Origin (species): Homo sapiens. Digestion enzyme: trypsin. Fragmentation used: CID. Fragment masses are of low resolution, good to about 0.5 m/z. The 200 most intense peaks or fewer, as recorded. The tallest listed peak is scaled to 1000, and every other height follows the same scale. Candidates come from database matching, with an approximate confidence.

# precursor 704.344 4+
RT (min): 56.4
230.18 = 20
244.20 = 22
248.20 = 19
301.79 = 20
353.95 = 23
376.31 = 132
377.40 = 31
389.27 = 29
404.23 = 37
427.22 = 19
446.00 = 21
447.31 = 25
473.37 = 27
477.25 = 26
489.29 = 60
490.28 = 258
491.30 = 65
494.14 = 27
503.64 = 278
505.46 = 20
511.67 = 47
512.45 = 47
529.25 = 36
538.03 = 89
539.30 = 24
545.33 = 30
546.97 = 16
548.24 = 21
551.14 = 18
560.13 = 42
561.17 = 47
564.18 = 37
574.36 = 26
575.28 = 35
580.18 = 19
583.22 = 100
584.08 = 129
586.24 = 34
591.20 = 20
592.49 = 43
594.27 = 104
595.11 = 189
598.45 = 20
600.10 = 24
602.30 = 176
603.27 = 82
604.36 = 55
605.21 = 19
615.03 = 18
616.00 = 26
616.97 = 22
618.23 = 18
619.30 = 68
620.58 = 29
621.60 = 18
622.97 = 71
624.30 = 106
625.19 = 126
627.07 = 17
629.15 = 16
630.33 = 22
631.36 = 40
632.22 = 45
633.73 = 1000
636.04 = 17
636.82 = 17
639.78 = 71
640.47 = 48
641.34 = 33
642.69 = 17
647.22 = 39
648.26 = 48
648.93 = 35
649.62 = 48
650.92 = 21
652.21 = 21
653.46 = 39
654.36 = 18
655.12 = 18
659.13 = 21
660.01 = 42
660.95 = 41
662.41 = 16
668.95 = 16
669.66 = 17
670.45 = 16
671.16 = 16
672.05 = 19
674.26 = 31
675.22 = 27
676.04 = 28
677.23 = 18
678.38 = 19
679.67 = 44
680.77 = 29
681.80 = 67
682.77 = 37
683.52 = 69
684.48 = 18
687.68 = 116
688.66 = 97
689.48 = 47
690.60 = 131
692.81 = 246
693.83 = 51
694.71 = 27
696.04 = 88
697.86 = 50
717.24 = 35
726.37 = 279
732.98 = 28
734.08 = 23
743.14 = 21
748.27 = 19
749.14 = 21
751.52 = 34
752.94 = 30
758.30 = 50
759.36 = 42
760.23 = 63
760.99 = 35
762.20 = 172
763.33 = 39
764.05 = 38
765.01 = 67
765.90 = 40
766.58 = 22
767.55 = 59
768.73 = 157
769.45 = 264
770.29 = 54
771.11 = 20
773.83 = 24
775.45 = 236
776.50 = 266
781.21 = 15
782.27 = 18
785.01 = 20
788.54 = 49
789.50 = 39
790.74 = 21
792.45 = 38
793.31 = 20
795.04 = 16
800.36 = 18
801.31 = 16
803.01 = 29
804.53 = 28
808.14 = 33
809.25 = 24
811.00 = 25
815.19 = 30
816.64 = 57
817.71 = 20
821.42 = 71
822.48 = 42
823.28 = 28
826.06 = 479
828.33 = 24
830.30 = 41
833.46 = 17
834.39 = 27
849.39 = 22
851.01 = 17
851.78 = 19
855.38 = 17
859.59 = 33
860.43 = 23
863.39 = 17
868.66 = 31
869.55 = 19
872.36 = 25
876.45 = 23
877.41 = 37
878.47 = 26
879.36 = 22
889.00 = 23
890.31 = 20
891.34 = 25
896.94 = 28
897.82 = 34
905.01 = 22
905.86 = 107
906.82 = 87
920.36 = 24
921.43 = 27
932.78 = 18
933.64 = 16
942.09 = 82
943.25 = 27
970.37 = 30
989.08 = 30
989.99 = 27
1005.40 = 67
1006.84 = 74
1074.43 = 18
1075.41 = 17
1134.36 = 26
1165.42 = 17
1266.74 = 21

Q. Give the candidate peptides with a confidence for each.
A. (tmt)-C(cam)VIC(cam)NEC(cam)LDGVPFTVDSENK(tmt) [99%]

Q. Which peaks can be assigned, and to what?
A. y1 = 376.31, y2 = 490.28, y3 = 619.30, y5 = 821.42, y6 = 920.36, y9++ = 633.73, y12++ = 768.73, y14++ = 905.86, b2 = 489.29, b3 = 602.30, b4 = 762.20, b5 = 876.45, b6 = 1005.40, b7++ = 583.22, b11++ = 775.45, y1 iso1 = 377.40, y2 iso1 = 491.30, b3 iso1 = 603.27, b4 iso1 = 763.33, y5 iso1 = 822.48